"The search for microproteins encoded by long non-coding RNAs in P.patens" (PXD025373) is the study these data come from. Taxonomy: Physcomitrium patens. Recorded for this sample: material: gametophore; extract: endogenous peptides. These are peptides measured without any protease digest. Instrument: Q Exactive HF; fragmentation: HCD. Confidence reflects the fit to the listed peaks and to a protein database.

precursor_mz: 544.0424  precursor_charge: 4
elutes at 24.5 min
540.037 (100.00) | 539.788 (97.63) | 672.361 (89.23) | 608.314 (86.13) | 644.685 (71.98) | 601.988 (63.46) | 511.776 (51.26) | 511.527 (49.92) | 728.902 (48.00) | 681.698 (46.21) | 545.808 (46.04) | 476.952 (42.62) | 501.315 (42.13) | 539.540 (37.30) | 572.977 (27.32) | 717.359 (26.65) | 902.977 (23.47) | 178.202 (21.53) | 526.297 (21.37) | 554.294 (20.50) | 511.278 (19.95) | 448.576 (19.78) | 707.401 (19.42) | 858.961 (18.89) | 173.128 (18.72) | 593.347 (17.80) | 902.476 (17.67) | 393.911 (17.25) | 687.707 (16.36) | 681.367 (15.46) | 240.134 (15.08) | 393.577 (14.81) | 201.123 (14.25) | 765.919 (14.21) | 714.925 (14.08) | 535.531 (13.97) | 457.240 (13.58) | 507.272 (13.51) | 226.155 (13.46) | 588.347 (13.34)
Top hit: (ac)-AQKSPYLKQRDGNGSGLRVG, 90%
Modifications: acetylation on the N-terminus
Elemental formula: C92H153N31O30
Error: +0.2 ppm
Explained intensity: 63%
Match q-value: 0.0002
Protein: Phosphoglycerate kinase (LOC112287899, A9TR23)
Protein positions: 2-21
Precursor neutral mass: 2172.140 Da
Stretches of unproven order: A1-Q2, Q9-G14, G16-G20
Peak annotations:
  501.315 y5+
  588.347 y6+
  608.314 y12++
  672.361 y13++
  448.576 y13+++
  728.902 y14++
  858.961 y16++
  572.977 y16+++
  902.476 y17++
  601.988 y17+++
  644.685 y18+++
  457.240 b4+
  554.294 b5+
  717.359 b6+
  526.297 a5+
  539.540 precursor-H2O++++
  539.788 precursor-NH3++++
  540.037 precursor-NH3++++ isotope
  902.977 y17++ isotope